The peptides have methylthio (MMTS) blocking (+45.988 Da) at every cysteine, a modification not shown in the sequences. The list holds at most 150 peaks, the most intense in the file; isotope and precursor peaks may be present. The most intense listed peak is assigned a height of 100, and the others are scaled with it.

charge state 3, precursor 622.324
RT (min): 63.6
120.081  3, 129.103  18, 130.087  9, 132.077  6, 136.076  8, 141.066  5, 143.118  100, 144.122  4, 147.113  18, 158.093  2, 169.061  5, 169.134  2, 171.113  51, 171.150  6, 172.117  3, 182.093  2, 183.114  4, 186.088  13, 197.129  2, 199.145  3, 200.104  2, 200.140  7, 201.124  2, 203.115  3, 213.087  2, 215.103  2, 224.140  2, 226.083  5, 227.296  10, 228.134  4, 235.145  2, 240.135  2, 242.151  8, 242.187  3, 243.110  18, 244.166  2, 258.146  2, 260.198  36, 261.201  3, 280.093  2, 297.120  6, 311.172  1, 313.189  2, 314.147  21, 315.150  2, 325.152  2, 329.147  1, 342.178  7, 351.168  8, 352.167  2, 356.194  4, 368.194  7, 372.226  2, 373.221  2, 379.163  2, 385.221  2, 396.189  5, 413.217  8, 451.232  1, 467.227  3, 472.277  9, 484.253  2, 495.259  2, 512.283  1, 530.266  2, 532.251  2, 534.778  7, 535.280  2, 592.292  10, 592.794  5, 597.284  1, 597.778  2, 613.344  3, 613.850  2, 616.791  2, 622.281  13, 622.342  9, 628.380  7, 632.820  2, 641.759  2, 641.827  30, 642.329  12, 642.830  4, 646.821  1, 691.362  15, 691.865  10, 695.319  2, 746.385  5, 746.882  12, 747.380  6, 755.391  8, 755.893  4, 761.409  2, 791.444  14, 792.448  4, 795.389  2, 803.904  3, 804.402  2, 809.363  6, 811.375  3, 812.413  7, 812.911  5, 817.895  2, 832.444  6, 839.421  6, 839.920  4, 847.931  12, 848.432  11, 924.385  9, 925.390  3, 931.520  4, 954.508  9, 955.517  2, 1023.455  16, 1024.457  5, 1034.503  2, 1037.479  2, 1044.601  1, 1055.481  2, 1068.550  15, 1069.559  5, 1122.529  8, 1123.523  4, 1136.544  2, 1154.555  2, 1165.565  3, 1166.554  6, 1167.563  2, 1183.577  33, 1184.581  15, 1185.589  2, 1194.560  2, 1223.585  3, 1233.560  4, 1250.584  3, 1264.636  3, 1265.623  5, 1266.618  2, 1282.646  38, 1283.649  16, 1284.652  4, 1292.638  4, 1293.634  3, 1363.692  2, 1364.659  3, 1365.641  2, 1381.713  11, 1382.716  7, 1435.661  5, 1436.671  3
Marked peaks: 147.11 (y1), 260.20 (y2), 472.28 (y4), 628.38 (y5), 791.44 (y6), 954.51 (y7), 1068.55 (y8), 534.78 (y8++), 1183.58 (y9), 592.29 (y9++), 1282.65 (y10), 641.83 (y10++), 1381.71 (y11), 691.36 (y11++), 755.39 (y12++), 812.41 (y13++), 847.93 (y14++), 171.11 (b2), 242.15 (b3), 356.19 (b4), 484.25 (b5), 129.10 (y1-H2O), 130.09 (y1-NH3), 242.19 (y2-H2O), 1165.57 (y9-H2O), 1166.55 (y9-NH3), 1264.64 (y10-H2O), 1265.62 (y10-NH3), 632.82 (y10-H2O++), 746.39 (y12-H2O++), 746.88 (y12-NH3++), 803.90 (y13-NH3++), 839.42 (y14-NH3++), 224.14 (b3-H2O), 467.23 (b5-NH3), 143.12 (a2), 158.09 (AN-CO internal), 171.15 (VV-CO internal), 186.09 (AN internal), 199.15 (VV internal), 200.14 (QV-CO internal), 213.09 (PD internal), 215.10 (VD internal), 228.13 (QV internal), 243.11 (NQ internal), 314.15 (ANQ internal), 329.15 (VDN internal), 342.18 (NQV internal), 413.22 (VANQ internal), 532.25 (YRPD internal), 597.28 (NYYR internal), 136.08 (imm(Y)), 144.12 (a2 M+1), 172.12 (b2 M+1), 261.20 (y2 M+1), 315.15 (ANQ internal M+1), 535.28 (y8++ M+1), 592.79 (y9++ M+1), 642.33 (y10++ M+1), 642.83 (y10++ M+2), 691.87 (y11++ M+1), 747.38 (y12-NH3++ M+1), 755.89 (y12++ M+1), 792.45 (y6 M+1), 804.40 (y13-NH3++ M+1), 812.91 (y13++ M+1), 839.92 (y14-NH3++ M+1), 848.43 (y14++ M+1), 955.52 (y7 M+1), 1069.56 (y8 M+1), 1167.56 (y9-NH3 M+1), 1184.58 (y9 M+1), 1185.59 (y9 M+2), 1266.62 (y10-NH3 M+1), 1283.65 (y10 M+1), 1284.65 (y10 M+2), 1382.72 (y11 M+1)
Assignment: AVANQVVDNYYRPDLK
Est. probability: 0.99
Mods: none | Molecular formula: C83H129N23O26 | Monoisotopic mass: 1863.9479 Da | Explained intensity: 75% | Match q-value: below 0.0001 | Protein: Large ribosomal subunit protein eL28z (RPL28A, O82204) | Organism: Arabidopsis thaliana | Precursor neutral mass: 1863.950 Da | Residues the ladder does not order: A1-V2, P13-D14

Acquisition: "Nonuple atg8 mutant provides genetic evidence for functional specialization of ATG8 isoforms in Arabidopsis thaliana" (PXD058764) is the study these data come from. Source species: Arabidopsis thaliana. The sample: strain: Col-0; material: seedlings, 7-day-old; extract: streptavidin pull-down of biotinylated proteins, on-bead trypsin digest. The proteins were cleaved with trypsin. Which instrument and fragmentation? Orbitrap Exploris 480 and HCD.